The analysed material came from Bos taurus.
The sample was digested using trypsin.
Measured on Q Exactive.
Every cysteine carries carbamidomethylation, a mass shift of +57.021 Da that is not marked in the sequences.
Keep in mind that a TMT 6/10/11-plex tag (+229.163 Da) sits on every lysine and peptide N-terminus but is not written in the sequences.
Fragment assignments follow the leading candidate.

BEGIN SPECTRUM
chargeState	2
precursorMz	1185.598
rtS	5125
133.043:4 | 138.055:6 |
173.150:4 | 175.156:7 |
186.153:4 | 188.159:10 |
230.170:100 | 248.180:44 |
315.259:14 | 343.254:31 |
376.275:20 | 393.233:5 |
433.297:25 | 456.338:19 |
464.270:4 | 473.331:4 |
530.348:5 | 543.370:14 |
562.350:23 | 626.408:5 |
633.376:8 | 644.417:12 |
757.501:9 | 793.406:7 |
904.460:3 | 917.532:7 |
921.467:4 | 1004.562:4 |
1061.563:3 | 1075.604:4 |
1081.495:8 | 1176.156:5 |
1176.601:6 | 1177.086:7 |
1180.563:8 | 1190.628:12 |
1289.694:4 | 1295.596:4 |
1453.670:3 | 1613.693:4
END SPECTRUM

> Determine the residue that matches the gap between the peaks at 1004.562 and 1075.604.
Spacing 71.042 -> alanine (A), residue mass 71.037.

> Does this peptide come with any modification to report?
No reportable modification.

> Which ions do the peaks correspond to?
376.275 → y(1)
433.297 → y(2)
633.376 → y(4)
793.406 → y(5)
921.467 → y(6)
1081.495 → y(7)
1180.563 → y(8)
1295.596 → y(9)
1453.670 → y(11)
1613.693 → y(12)
343.254 → b(1)
456.338 → b(2)
543.370 → b(3)
644.417 → b(4)
757.501 → b(5)
917.532 → b(6)
1004.562 → b(7)
1075.604 → b(8)
1190.628 → b(9)
1289.694 → b(10)
626.408 → b(4)-18
315.259 → a(1)
1176.601 → parent-18^2
1177.086 → parent-17^2
133.043 → imm C(cam)
230.170 → intact tag

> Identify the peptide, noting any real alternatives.
1) LLSTLCSADVCQCAEGK, 99%

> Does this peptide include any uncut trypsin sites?
None present.

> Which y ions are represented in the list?
y1, y2, y4, y5, y6, y7, y8, y9, y11 and y12.